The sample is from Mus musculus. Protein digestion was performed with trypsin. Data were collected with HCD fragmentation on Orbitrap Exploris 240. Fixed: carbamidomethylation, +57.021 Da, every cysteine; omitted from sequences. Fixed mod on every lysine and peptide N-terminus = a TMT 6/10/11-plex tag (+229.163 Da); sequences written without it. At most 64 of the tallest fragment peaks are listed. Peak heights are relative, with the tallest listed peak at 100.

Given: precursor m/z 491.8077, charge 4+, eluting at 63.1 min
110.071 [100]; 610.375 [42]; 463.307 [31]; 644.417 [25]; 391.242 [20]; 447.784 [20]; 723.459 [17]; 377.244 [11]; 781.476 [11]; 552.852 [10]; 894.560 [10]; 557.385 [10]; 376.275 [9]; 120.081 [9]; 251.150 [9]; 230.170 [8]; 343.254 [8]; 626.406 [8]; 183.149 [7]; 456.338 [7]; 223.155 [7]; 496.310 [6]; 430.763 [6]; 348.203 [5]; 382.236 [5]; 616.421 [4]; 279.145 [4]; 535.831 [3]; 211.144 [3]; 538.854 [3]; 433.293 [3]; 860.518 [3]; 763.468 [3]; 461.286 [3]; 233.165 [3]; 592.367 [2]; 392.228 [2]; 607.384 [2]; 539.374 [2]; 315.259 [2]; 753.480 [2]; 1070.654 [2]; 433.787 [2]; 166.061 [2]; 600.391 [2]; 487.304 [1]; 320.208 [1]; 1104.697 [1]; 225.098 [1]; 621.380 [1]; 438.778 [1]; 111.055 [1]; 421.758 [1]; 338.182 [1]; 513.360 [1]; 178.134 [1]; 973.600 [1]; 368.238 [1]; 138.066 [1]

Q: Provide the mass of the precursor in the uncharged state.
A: 1963.202 Da, found by subtracting 1.00728 from the m/z and multiplying the difference by 4.

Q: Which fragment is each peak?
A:
110.071  immonium H
610.375  y3
463.307  y2
644.417  b4
391.242  b5++
447.784  b6++
723.459  y4
781.476  b5
552.852  b8++
894.560  b6
557.385  b3
376.275  y1
120.081  immonium F
251.150  int(HL)
230.170  intact tag
343.254  b1
626.406  b4-H2O
183.149  int(LP-CO)
456.338  b2
223.155  y2-H2O++
496.310  b7++
430.763  y5++
348.203  int(HLP)
382.236  b5-H2O++
616.421  a4
535.831  y7++
211.144  int(LP)
860.518  y5
763.468  b5-H2O
461.286  int(HLPI)
592.367  y8++
539.374  b3-H2O
315.259  a1
753.480  a5
1070.654  y7
487.304  y6++
1104.697  b8
225.098  int(SH)
621.380  b9++
438.778  b6-H2O++
421.758  y5-H2O++
338.182  int(SHL)
973.600  y6

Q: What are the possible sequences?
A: {"LITSHLPIHLFSK": "secure"}

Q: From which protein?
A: Sulfotransferase 2A1 (Sult2a1, P52843), residues 95 to 107; number of other genes with the same peptide: 2.

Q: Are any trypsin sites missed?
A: No missed sites.